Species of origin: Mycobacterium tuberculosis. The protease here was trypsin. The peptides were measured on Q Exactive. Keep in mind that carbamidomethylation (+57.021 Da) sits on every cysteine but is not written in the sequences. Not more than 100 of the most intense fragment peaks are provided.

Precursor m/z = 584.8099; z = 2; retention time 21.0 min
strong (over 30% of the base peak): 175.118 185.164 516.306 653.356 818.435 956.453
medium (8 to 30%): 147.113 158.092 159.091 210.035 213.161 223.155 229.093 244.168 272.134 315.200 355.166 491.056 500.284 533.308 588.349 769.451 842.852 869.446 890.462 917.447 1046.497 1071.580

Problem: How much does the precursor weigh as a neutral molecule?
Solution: The value is 1167.605 Da, the product of (m/z − 1.00728) and 2.

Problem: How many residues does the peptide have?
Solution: Residues: 10.

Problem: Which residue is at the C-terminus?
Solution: Arginine [R].

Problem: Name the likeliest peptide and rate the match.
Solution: VISSEHPMLR [0.99]

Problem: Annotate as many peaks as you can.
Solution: 158.09 is y1-NH3 | 175.12 is y1 | 185.16 is a2 | 213.16 is b2 | 516.31 is y4 | 653.36 is y5 | 869.45 is y7 | 956.45 is y8

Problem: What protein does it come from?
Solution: Mycocerosate synthase (mas, A0ABD4Q2W2), residues 1350 to 1359.